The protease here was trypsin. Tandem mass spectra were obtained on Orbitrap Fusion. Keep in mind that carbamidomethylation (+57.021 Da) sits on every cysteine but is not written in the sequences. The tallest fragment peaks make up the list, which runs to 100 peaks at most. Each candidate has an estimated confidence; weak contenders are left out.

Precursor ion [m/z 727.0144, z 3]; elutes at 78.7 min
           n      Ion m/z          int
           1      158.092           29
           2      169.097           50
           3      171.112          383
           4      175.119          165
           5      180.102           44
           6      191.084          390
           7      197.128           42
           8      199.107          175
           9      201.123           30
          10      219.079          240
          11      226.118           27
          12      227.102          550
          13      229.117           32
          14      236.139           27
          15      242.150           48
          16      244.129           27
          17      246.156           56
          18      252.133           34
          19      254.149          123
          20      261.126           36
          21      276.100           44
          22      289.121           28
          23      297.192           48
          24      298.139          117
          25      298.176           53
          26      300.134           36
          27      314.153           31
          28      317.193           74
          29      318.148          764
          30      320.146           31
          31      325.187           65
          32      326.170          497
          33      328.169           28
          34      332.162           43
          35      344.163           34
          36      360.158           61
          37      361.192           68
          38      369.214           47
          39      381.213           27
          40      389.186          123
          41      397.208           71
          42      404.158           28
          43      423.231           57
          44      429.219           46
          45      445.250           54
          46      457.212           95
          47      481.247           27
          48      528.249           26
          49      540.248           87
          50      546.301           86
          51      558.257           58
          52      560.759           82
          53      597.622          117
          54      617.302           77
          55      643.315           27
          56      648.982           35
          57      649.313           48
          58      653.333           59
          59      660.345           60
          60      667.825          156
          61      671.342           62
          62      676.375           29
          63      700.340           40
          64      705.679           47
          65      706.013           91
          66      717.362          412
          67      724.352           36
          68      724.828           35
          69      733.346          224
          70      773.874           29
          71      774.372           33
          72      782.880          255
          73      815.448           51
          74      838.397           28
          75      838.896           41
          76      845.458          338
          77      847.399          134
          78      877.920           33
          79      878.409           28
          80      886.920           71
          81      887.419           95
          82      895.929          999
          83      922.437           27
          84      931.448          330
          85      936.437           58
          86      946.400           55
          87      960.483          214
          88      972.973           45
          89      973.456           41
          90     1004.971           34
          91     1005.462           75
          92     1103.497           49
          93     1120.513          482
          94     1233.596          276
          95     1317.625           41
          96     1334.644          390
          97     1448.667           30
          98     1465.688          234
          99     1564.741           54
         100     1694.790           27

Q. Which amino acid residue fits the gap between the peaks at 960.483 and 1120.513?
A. They sit 160.030 apart, and that matches cysteine (C) with carbamidomethylation (residue mass 160.031).

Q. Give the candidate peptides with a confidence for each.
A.
  GLM(+15.99)APEVMTLCDKGNTQAAR [near certain]

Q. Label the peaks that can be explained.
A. 895.929 -> y16 2+; 318.148 -> b3; 227.102 -> PE internal; 326.170 -> PEV internal; 1120.513 -> y10; 717.362 -> y7; 1334.644 -> y12; 191.084 -> M(+15.99)A-CO internal; 171.112 -> b2; 845.458 -> y8; 931.448 -> y17 2+; 1233.596 -> y11; 782.880 -> y14 2+; 219.079 -> M(+15.99)A internal; 1465.688 -> y13; 733.346 -> y13 2+; 960.483 -> y9; 199.107 -> PE-CO internal; 175.119 -> y1; 667.825 -> y12 2+; 847.399 -> y15 2+; 254.149 -> b3-CH4SO; 389.186 -> b4; 298.139 -> APE internal; 457.212 -> PEVM internal; 887.419 -> y16-NH3 2+; 706.013 -> precursor-CH4SO 3+ isotope; 546.301 -> y5; 560.759 -> y10 2+; 617.302 -> y11 2+; 317.193 -> y3; 886.920 -> y16-H2O 2+; 397.208 -> APEV internal; 361.192 -> a4; 325.187 -> b4-CH4SO; 671.342 -> PEVMTL internal; 360.158 -> EVM internal; 660.345 -> y6; 558.257 -> PEVMT internal; 423.231 -> y8 2+; 246.156 -> y2; 445.250 -> y4; 1564.741 -> y14; 169.097 -> AP internal; 1103.497 -> y10-NH3; 705.679 -> precursor-CH4SO 3+; 429.219 -> LM(+15.99)AP internal; 332.162 -> LM(+15.99)A internal; 1317.625 -> y12-NH3; 838.896 -> y15-NH3 2+; 700.340 -> y7-NH3; 261.126 -> LM(+15.99) internal; 300.134 -> b3-H2O; 724.828 -> y13-NH3 2+; 1004.971 -> y18 2+; 774.372 -> y14-NH3 2+; 229.117 -> EV internal; 1448.667 -> y13-NH3; 201.123 -> EV-CO internal; 773.874 -> y14-H2O 2+; 158.092 -> y1-NH3; 404.158 -> CDK internal; 838.397 -> y15-H2O 2+; 244.129 -> DK internal; 922.437 -> y17-H2O 2+; 643.315 -> y6-NH3

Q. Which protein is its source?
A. Isobutyryl-CoA dehydrogenase (SPO0693, Q5LVK7, Ruegeria pomeroyi), residues 139 to 158.

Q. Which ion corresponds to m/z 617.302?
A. The signal at m/z 617.302 corresponds to y11 2+, namely the last 11 residues (LCDKGNTQAAR), charge 2+.